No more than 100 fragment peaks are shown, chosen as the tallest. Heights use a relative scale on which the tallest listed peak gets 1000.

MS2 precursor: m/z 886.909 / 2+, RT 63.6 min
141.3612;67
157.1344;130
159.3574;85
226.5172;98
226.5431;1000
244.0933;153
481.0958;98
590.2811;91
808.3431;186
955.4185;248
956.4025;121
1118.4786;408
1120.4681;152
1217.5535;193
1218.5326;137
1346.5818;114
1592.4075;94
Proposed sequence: AIDQQVYFSMC(cam)SPAR, probability 90%
Modifications: carbamidomethylation on C11
Molecular formula: C76H117N21O24S2
Calculated mass: 1771.8022 Da
Backbone bonds with an ion: 5 of 14
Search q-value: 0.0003
Protein match: CN hydrolase domain-containing protein (FOMPIDRAFT_1119459, S8FU94)
Location: 226-240
Assigned peaks: 590.28 -> y5; 808.34 -> y7; 955.42 -> y8; 1118.48 -> y9; 1217.55 -> y10; 157.13 -> a2

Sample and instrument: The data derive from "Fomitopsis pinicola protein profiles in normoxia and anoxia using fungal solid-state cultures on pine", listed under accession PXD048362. Species: Fomitopsis pinicola. The digesting enzyme was trypsin. Data acquired on Orbitrap Exploris 480.